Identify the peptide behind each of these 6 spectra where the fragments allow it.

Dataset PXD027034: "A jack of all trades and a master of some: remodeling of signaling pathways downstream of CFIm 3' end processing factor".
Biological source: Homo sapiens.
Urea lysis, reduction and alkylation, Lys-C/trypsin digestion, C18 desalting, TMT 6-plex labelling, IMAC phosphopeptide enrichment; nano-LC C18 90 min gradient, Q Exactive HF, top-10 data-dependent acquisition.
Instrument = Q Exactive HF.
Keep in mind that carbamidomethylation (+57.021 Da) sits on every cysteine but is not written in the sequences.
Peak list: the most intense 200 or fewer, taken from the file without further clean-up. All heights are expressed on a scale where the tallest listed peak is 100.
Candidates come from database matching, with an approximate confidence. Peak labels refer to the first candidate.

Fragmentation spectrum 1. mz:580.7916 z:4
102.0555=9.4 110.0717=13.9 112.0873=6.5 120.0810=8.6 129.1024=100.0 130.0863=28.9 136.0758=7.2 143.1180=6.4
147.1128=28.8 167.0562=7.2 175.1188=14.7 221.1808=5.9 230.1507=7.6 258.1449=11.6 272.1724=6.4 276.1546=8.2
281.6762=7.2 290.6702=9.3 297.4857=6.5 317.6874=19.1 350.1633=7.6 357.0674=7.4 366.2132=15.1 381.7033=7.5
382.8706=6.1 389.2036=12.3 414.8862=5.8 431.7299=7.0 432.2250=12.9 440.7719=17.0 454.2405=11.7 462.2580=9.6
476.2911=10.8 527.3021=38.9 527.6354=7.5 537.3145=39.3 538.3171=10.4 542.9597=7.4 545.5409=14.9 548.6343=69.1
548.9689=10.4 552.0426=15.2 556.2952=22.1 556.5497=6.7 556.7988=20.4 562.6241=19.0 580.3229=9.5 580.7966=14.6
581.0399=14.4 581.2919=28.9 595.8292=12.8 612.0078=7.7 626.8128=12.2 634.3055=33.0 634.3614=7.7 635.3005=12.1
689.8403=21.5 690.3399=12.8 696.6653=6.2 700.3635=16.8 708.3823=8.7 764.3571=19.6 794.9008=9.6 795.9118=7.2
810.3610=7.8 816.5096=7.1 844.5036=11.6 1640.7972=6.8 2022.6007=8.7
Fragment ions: y1 +K (147.1128) | y2 +E (276.1546) | y4 +SV (462.2580) | y6 +GD (634.3055) | y7^2+ +K (381.7033) | y8^2+ +T (432.2250) | y12^2+ (689.8403) | y14^2+ +PI (794.9008) | y15^3+ +P (562.6241) | b5 (635.3005) | y1-H2O (129.1024) | y1-NH3 (130.0863) | y2-H2O (258.1449) | b5-H3PO4 (537.3145) | b6-H3PO4 (634.3614) | b6-H3PO4^2+ (317.6874) | b7-H3PO4^2+ (366.2132) | b8-H3PO4 (844.5036) | parent-H3PO4^4+ (556.2952) | parent^4+ (580.7966) | imm. E (102.0555) | imm. R-NH3 (112.0873) | b5-H3PO4 M+1 (538.3171) | parent-H3PO4^4+ M+1 (556.5497) | parent^4+ M+1 (581.0399) | parent^4+ M+2 (581.2919) | y12^2+ M+1 (690.3399)
Best hit: TPRIS[+79.9663]PPIKEEETKGDSVEK [medium, 65%] or T[+79.9663]PRISPPIKEEETKGDSVEK [very low, 30%]
The doubt is over which residue is modified.

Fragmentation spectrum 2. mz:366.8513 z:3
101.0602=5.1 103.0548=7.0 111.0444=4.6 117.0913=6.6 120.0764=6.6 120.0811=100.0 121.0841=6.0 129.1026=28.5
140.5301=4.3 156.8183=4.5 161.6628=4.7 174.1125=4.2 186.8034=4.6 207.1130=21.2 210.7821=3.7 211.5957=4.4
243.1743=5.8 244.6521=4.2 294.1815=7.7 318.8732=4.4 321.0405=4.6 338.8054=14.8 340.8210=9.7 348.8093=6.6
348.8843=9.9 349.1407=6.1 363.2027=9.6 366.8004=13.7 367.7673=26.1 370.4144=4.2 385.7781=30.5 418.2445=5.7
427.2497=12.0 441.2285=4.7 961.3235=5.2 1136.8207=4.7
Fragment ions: none made
Best hit: unknown

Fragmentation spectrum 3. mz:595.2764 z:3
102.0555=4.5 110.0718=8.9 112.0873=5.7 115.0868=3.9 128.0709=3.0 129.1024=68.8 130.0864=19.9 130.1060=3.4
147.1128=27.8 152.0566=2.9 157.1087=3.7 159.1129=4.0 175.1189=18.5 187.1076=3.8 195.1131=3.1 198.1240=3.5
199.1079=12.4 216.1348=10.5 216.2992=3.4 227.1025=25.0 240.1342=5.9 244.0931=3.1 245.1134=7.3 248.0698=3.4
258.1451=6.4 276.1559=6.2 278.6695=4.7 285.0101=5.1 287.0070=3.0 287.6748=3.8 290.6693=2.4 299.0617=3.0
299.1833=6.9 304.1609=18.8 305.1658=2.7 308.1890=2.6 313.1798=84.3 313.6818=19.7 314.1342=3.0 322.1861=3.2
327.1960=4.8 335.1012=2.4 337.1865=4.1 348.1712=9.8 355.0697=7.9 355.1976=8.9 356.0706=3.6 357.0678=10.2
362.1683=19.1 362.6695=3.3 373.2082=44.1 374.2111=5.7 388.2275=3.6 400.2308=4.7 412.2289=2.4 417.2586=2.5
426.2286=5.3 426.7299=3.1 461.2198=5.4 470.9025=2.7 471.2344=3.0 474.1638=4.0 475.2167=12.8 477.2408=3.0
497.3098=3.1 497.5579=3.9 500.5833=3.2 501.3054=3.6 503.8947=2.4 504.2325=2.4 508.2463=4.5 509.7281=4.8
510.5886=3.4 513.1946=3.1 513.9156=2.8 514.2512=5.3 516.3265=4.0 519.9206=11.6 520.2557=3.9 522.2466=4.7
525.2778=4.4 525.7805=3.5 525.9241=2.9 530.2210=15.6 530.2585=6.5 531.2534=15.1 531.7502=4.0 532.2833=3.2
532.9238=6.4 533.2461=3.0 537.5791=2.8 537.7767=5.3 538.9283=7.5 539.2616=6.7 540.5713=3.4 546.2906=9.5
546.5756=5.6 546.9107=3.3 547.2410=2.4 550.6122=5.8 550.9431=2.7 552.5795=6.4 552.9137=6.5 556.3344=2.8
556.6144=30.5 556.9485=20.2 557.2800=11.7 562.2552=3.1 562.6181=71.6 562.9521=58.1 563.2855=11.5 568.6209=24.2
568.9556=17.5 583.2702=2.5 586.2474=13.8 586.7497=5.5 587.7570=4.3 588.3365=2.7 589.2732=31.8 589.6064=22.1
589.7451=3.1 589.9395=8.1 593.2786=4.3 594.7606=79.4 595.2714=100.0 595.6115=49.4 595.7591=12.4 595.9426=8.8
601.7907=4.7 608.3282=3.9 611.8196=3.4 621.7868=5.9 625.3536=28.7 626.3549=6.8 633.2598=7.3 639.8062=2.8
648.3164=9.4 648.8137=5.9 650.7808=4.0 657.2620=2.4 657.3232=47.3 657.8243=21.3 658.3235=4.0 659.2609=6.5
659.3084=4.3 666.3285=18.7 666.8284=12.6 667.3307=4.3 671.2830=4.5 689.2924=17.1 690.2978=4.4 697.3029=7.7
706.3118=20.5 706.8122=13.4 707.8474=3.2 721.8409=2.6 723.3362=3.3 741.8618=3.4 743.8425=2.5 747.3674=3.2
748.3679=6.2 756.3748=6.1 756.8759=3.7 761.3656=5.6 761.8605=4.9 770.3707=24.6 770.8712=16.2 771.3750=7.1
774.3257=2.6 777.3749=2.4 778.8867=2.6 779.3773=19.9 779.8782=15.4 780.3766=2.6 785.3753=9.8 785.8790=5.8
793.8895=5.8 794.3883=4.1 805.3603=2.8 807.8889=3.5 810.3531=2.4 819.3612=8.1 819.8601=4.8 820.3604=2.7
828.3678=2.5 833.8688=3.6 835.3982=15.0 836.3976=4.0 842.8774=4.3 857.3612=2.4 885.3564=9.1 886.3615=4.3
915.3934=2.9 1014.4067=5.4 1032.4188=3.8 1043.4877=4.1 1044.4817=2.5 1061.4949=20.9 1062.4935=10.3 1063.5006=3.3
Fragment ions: y1 +K (147.1128) | y2 +E (276.1559) | y3 +P (373.2082) | y4 +K (501.3054) | y5 +S (588.3365) | y6 +C (748.3679) | y7 +S (835.3982) | y9 +PE (1061.4949) | y9^2+ (531.2534) | y13^3+ (533.2461) | y14^2+ +S (842.8774) | y14^3+ (562.2552) | b2 +VS (187.1076) | b4 +GR (400.2308) | b5 +R (556.3344) | b5^2+ (278.6695) | b6 +S[+79.9663] (723.3362) | b6^2+ (362.1683) | b8^2+ +PE (475.2167) | b12^2+ (706.3118) | b14^2+ +PE (819.3612) | y1-H2O (129.1024) | y1-NH3 (130.0864) | y2-H2O (258.1451) | y3-H2O (355.1976) | y9-H2O (1043.4877) | y9-H2O^2+ (522.2466) | y14-H3PO4^2+ (793.8895) | y14-H2O^2+ (833.8688) | b6-H3PO4 (625.3536) | b6-H3PO4^2+ (313.1798) | b8-H3PO4^2+ (426.2286) | b9-H2O^2+ (509.7281) | b10-H2O^2+ (589.7451) | b11-H3PO4^2+ (593.2786) | b11-H2O^2+ (633.2598) | b12-H3PO4^2+ (657.3232) | b12-H2O^2+ (697.3029) | b14-H3PO4^2+ (770.3707) | b14-H2O^2+ (810.3531) | a2 (159.1129) | a3 (216.1348) | parent-H3PO4^3+ (562.6181) | parent-H2O^3+ (589.2732) | parent^3+ (595.2714) | internal PE-CO (199.1079) | internal PE (227.1025) | internal SC (248.0698) | internal PES (314.1342) | internal SCS (335.1012) | internal PESC (474.1638) | internal PESCSK (689.2924) | imm. E (102.0555) | imm. R-NH3 (112.0873) | y1-H2O M+1 (130.1060) | b6-H3PO4^2+ M+1 (313.6818) | b6^2+ M+1 (362.6695) | y3 M+1 (374.2111) | b8-H3PO4^2+ M+1 (426.7299) | y9^2+ M+1 (531.7502) | parent-H3PO4^3+ M+1 (562.9521) | parent-H3PO4^3+ M+2 (563.2855) | parent-H2O^3+ M+1 (589.6064) | parent-H2O^3+ M+2 (589.9395) | parent^3+ M+1 (595.6115) | parent^3+ M+2 (595.9426) | b6-H3PO4 M+1 (626.3549) | b12-H3PO4^2+ M+1 (657.8243) | b12-H3PO4^2+ M+2 (658.3235) | internal PESCSK M+1 (690.2978) | b12^2+ M+1 (706.8122) | b14-H3PO4^2+ M+1 (770.8712) | b14-H3PO4^2+ M+2 (771.3750) | y14-H3PO4^2+ M+1 (794.3883) | b14^2+ M+1 (819.8601) | b14^2+ M+2 (820.3604) | y7 M+1 (836.3976) | y9-H2O M+1 (1044.4817) | y9 M+1 (1062.4935) | y9 M+2 (1063.5006)
Best hit: VSGRRS[+79.9663]PESCSKPEK [high, 99%]

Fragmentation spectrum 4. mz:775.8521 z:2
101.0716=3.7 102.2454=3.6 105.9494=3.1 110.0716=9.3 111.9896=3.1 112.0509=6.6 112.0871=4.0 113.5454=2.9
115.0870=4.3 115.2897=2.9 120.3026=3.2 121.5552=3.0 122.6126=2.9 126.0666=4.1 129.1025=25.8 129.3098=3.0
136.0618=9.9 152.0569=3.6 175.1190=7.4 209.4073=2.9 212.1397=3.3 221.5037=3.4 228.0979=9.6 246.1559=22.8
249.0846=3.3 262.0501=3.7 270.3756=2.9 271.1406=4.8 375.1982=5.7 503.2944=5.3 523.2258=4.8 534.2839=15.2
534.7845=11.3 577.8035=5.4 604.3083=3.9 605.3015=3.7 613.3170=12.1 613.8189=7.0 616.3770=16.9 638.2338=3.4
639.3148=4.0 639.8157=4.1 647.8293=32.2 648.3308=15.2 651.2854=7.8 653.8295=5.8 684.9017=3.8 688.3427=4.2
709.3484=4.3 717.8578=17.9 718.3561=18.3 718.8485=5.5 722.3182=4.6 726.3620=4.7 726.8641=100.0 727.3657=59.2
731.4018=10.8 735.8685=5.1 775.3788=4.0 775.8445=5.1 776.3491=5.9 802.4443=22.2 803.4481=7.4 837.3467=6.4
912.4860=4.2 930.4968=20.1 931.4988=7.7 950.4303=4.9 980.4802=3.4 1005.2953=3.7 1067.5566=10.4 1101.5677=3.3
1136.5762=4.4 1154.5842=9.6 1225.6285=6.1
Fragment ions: y1 +R (175.1190) | y2 +A (246.1559) | y3 +E (375.1982) | y4 +K (503.2944) | y5 +I (616.3770) | y6 +D (731.4018) | y7 +A (802.4443) | y8 +Q (930.4968) | y9 +H (1067.5566) | y9^2+ (534.2839) | y10 +S (1154.5842) | y10^2+ (577.8035) | y11 +A (1225.6285) | y11^2+ (613.3170) | y8-H2O (912.4860) | y10-H2O (1136.5762) | y12-H3PO4^2+ (647.8293) | b3-H3PO4 (228.0979) | b6-H3PO4 (523.2258) | b7-H3PO4 (651.2854) | b8-H3PO4 (722.3182) | b9-H3PO4 (837.3467) | b10-H3PO4 (950.4303) | parent-H3PO4^2+ (726.8641) | parent^2+ (775.8445) | imm. Q (101.0716) | imm. H (110.0716) | imm. R-NH3 (112.0871) | y9^2+ M+1 (534.7845) | y11^2+ M+1 (613.8189) | y12-H3PO4^2+ M+1 (648.3308) | parent-H3PO4^2+ M+1 (727.3657) | parent^2+ M+1 (776.3491) | y7 M+1 (803.4481) | y8 M+1 (931.4988)
Best hit: SAS[+79.9663]ASHQADIKEAR [fairly high, 95%]

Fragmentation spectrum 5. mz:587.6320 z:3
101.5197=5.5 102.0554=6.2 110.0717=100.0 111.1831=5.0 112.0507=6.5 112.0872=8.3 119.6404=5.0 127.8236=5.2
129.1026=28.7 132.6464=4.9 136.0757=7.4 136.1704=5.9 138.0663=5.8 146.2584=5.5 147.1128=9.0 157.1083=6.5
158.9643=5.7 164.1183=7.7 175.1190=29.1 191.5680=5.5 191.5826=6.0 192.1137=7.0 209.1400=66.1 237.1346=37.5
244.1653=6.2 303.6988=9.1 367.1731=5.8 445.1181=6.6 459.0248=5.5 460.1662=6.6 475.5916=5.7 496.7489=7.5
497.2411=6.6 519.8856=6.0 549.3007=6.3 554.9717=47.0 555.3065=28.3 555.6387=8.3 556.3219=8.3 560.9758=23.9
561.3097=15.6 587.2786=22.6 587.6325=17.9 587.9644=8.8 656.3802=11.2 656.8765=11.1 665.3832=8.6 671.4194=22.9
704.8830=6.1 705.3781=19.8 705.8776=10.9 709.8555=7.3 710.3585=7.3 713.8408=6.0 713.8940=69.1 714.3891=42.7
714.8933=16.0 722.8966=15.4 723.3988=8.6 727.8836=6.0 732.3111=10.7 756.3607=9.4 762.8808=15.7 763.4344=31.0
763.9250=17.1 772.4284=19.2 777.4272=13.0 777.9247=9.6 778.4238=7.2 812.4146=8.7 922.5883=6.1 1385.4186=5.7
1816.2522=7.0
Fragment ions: none made
Best hit: unassigned

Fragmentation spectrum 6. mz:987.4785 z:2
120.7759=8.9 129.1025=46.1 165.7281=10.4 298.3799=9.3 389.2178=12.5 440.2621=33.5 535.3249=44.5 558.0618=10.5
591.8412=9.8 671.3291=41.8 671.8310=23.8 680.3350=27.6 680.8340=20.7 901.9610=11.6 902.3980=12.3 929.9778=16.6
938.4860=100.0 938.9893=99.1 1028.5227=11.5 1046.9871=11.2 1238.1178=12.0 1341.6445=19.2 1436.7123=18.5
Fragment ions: none made
Best hit: unidentified